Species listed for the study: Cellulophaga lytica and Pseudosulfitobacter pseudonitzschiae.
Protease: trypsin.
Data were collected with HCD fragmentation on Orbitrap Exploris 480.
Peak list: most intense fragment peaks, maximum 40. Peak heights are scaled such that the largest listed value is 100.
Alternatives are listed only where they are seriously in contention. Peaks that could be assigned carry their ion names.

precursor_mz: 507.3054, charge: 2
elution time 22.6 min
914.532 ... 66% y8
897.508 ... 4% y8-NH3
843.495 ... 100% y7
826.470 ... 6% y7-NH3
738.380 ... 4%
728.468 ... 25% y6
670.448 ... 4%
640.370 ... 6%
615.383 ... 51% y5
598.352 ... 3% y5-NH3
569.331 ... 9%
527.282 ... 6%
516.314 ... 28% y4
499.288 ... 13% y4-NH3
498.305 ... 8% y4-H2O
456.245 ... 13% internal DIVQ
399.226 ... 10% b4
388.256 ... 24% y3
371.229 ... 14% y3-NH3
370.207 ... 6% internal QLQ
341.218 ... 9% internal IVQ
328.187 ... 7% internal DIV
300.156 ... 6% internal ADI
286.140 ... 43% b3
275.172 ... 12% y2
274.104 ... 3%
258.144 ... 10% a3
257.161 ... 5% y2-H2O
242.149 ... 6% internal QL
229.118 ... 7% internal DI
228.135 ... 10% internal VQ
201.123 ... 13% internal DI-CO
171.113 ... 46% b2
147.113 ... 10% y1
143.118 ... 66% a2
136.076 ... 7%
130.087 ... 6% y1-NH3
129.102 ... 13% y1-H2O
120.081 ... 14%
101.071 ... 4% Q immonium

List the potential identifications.
1. VADIVQLQK	secure

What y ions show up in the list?
y1, y2, y3, y4, y5, y6, y7 and y8.